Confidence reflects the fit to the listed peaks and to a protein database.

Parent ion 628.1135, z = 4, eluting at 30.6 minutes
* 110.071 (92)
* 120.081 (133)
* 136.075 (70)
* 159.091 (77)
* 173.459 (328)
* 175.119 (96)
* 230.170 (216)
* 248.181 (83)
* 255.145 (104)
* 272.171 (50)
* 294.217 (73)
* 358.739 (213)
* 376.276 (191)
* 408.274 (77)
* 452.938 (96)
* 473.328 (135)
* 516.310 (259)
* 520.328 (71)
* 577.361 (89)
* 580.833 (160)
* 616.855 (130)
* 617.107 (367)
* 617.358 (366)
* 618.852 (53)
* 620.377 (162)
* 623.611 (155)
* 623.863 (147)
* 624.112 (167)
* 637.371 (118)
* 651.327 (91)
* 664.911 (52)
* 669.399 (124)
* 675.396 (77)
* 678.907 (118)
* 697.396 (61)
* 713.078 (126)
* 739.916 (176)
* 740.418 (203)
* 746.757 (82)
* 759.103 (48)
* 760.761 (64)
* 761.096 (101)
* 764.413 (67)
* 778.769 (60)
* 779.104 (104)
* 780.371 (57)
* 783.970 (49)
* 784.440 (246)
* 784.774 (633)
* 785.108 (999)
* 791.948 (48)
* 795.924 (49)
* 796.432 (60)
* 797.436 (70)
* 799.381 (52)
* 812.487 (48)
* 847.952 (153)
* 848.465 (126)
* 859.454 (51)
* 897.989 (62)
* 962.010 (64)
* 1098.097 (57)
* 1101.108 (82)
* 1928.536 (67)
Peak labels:
175.119: y1+ +R
272.171: y2+ +P
651.327: y5+ +FMT
780.371: y6+ +E
618.852: y8++ +VK[TMT6plex]
675.396: y9++ +I
739.916: y10++ +E
797.436: y11++ +D
847.952: y12++ +T
962.010: y14++ +EV
294.217: b1++ +[TMT6plex]-K[TMT6plex]
358.739: b2++ +E
408.274: b3++ +V
516.310: b5++ +TD
580.833: b6++ +E
637.371: b7++ +I
577.361: b9+++ +VK[TMT6plex]
620.377: b10+++ +E
669.399: b11+++ +F
713.078: b12+++ +M
746.757: b13+++ +T
779.104: b14+++ +P
255.145: y2-NH3+
623.611: parent-H2O++++
623.863: parent-NH3++++
120.081: immonium F
230.170: intact tag
624.112: parent-NH3++++ 13C
740.418: y10++ 13C
Possible peptides:
1. [TMT6plex]-K[TMT6plex]EVTDEIVK[TMT6plex]EFMTPR 0.99
Formula: C104[13C]12H192N23[15N]3O32S; Error: +0.7 ppm; Bond coverage: 13 of 14; From protein: Tryptophan--tRNA ligase, cytoplasmic (WARS1, P23381); Stretches of unproven order: V8-K9

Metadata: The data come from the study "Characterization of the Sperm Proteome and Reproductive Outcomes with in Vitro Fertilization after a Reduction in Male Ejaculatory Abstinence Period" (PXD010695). Organism: Homo sapiens. Experimental condition: material: sperm from semen; clinical group: normal. Digestion of the proteins employed trypsin. Data were collected with HCD fragmentation on Orbitrap Fusion.